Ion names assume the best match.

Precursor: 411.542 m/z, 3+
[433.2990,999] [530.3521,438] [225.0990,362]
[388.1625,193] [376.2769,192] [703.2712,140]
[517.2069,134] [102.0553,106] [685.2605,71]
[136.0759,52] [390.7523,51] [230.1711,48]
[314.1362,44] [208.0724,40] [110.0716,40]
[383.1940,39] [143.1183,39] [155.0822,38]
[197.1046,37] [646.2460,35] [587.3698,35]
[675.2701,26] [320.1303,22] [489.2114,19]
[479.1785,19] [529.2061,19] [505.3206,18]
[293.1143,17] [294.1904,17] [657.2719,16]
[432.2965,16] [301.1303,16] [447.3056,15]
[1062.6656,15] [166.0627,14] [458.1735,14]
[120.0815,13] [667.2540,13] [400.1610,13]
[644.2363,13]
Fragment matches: y1 = 376.2769, y2 = 433.2990, y3 = 530.3521, y4 = 587.3698, y4^2+ = 294.1904, b2 = 225.0990, b3 = 388.1625, b4 = 517.2069, b5 = 646.2460, b6 = 703.2712, b6-H2O = 685.2605, a2 = 197.1046, a4 = 489.2114, internal GP = 155.0822, internal YE = 293.1143, internal HY = 301.1303, internal YEEG = 479.1785, immonium E = 102.0553, immonium H = 110.0716, immonium Y = 136.0759, whole tag = 230.1711
Putative IDs:
1) SHYEEGPGK[TMT6plex] 99%
Molecular formula: C51[13C]4H82N13[15N]O18; Calculated monoisotopic mass: 1231.6036 Da; Share of listed intensity explained: 87%; Protein match: Cytochrome c oxidase subunit 7C, mitochondrial (Cox7c, P17665); Taxon: Mus musculus; Neutral mass: 1231.604 Da; Order not shown by the fragments: S1-H2

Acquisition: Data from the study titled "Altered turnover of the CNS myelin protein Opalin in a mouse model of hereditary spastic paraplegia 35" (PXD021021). The sample was prepared from Mus musculus. Recorded for this sample: material: brain myelin; mixed conditions: wild type and FA2H knockout at 6, 13 and 17 months. The digestion used trypsin. The instrument used was LTQ Orbitrap Velos. Multiply charged fragments may be listed at their singly charged m/z, since the data were charge-deconvoluted.